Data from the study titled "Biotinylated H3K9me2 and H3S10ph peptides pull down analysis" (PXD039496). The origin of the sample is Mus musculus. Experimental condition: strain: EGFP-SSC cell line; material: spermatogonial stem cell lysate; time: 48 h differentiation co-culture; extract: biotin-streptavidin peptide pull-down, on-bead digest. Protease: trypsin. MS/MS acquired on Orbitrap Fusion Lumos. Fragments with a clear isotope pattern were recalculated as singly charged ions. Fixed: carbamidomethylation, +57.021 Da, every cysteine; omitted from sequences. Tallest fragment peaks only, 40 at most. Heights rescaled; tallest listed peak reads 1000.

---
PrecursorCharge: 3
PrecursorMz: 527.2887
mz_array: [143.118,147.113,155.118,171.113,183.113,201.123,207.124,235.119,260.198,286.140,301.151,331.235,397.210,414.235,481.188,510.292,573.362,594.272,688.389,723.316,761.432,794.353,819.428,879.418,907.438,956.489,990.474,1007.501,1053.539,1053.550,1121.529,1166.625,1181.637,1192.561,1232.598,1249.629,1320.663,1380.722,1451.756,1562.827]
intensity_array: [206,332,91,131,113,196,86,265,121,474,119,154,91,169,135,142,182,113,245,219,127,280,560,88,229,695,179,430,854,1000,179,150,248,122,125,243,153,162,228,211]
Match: KAVDIPHMDIEALK (99%)
Chemical formula: C70H118N18O21S
Calculated mass: 1578.8440 Da
Intensity explained: 72%
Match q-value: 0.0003
Interpreted peaks: y9+ at 1053.539 | y8+ at 956.489 | y7+ at 819.428 | internal-AVD at 286.140 | b9+ at 1007.501 | y1+ at 147.113 | internal-PH at 235.119 | y6+ at 688.389 | b11+ at 1249.629 | y13+ at 1451.756 | internal-PHMDIE at 723.316 | internal-AV-CO at 143.118 | y5+ at 573.362 | b9-NH3+ at 990.474 | b4+ at 414.235 | y12+ at 1380.722 | y3+ at 331.235 | b12+ at 1320.663 | y10+ at 1166.625 | b5-NH3+ at 510.292 | internal-PHMD at 481.188 | internal-AV at 171.113 | b7+ at 761.432 | b11-NH3+ at 1232.598 | y2+ at 260.198 | internal-PHMDI at 594.272 | b2-NH3+ at 183.113 | b4-NH3+ at 397.210 | internal-PH-CO at 207.124